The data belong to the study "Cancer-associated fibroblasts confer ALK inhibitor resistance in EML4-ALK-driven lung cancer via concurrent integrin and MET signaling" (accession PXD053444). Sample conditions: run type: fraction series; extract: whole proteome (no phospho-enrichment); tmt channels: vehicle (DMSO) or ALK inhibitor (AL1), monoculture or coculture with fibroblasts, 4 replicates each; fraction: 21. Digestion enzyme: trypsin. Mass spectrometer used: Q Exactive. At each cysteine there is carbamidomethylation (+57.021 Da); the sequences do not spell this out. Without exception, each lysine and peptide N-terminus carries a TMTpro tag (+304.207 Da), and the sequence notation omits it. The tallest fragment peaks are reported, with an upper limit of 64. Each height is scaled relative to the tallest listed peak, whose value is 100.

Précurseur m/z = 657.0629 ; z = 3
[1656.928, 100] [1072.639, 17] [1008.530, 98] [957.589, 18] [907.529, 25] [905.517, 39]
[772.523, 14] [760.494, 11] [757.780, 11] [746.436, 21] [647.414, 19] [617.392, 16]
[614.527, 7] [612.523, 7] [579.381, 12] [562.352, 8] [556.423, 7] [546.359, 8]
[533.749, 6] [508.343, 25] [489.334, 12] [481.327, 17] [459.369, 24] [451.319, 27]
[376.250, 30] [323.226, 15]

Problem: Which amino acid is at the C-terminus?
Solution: Lysine [K].

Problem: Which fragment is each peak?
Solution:
451.319  y1
508.343  y2
481.327  y6 2+
376.250  b1
489.334  b2
617.392  b3
746.436  b4
1008.530  b6
647.414  y3-NH3
760.494  y4-NH3

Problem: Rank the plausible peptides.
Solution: ALQEFDLALRGK
Est. probability: 99%

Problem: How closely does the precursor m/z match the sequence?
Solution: Error +0.8 ppm vs. calculated m/z 657.0624.

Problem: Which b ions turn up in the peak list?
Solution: b1, b2, b3, b4 and b6.